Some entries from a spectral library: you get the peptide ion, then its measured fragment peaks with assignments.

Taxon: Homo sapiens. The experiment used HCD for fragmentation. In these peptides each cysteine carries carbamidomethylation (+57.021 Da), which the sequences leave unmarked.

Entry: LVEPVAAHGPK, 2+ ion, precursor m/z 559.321
    {101.072, 37}
    {102.055, 50} (immonium E)
    {110.072, 170} (immonium H)
    {113.108, 83}
    {114.111, 143}
    {117.115, 91}
    {121.122, 86}
    {129.103, 152} (y1-H2O)
    {130.086, 54} (y1-NH3)
    {136.076, 123}
    {147.113, 109} (y1)
    {169.134, 90} (int(PV-CO))
    {171.113, 35} (int(VA))
    {175.119, 68}
    {185.165, 1000} (a2)
    {197.129, 44} (int(PV))
    {201.087, 49}
    {201.123, 61} (int(VE-CO))
    {201.183, 67}
    {209.092, 53}
    {213.160, 584} (b2)
    {219.194, 64}
    {222.672, 45}
    {222.688, 33}
    {229.118, 62} (int(VE))
    {244.166, 40} (y2)
    {260.197, 36}
    {280.166, 37}
    {300.156, 84}
    {301.188, 105} (y3)
    {340.199, 37} (y7(2+))
    {342.202, 67} (b3)
    {376.219, 46}
    {388.724, 318} (y8(2+))
    {434.308, 37}
    {438.246, 143} (y4)
    {444.241, 462} (y9-H2O(2+))
    {459.235, 40}
    {476.261, 68} (int(PVAAH))
    {482.190, 49}
    {494.242, 51}
    {509.283, 107} (y5)
    {533.284, 54} (int(PVAAHG))
    {537.783, 71}
    {550.224, 37}
    {580.321, 276} (y6)
    {592.232, 126}
    {604.328, 33}
    {679.390, 130} (y7)
    {686.408, 48}
    {719.357, 115}
    {758.358, 75}
    {758.442, 40}
    {776.442, 925} (y8)
    {789.262, 32}
    {847.418, 46}
    {855.412, 48}
    {887.475, 149} (y9-H2O)
    {903.282, 34}
    {904.288, 103}
    {905.484, 347} (y9)
    {1004.553, 35} (y10)
    {1005.478, 58}
    {1078.525, 33}
Est. probability: 99%

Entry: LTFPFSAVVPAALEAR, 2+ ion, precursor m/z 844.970
    {120.081, 206} (immonium F)
    {123.081, 46}
    {197.128, 97} (b2-H2O)
    {199.181, 49}
    {217.133, 163} (int(FP-CO))
    {227.176, 48}
    {245.128, 184} (int(FP))
    {314.149, 48} (int(PFS-H2O))
    {332.161, 45} (int(PFS))
    {385.185, 97}
    {403.195, 134} (int(PFSA))
    {502.266, 193} (int(PFSAV))
    {601.331, 121} (int(PFSAVV))
    {630.927, 53}
    {635.324, 111}
    {649.335, 49}
    {655.371, 45} (y13-H2O(2+))
    {664.376, 54} (y13(2+))
    {664.867, 51}
    {727.408, 1000} (y7)
    {737.906, 106} (y14(2+))
    {757.754, 53}
    {800.481, 56}
    {800.605, 83}
    {809.440, 57}
    {810.935, 94}
    {811.279, 45}
    {821.518, 113}
    {821.670, 72}
    {822.857, 102}
    {825.459, 145}
    {826.476, 495} (y8)
    {831.443, 199}
    {832.436, 50}
    {839.503, 168}
    {839.782, 83}
    {848.817, 111}
    {848.956, 57}
    {854.990, 180}
    {862.309, 47}
    {862.475, 93}
    {868.793, 127}
    {871.001, 86}
    {875.453, 122}
    {876.099, 46}
    {878.161, 51}
    {879.444, 53}
    {889.230, 49}
    {889.489, 53}
    {912.000, 45}
    {919.370, 53}
    {923.874, 51}
    {925.545, 438} (y9)
    {954.651, 103}
    {971.381, 89}
    {982.442, 101}
    {987.546, 46}
    {996.582, 306} (y10)
    {1006.980, 131}
    {1029.528, 90}
    {1083.608, 465} (y11)
    {1230.682, 138} (y12)
    {1231.679, 148} (y12 13C)
    {1327.732, 413} (y13)
Est. probability: 99%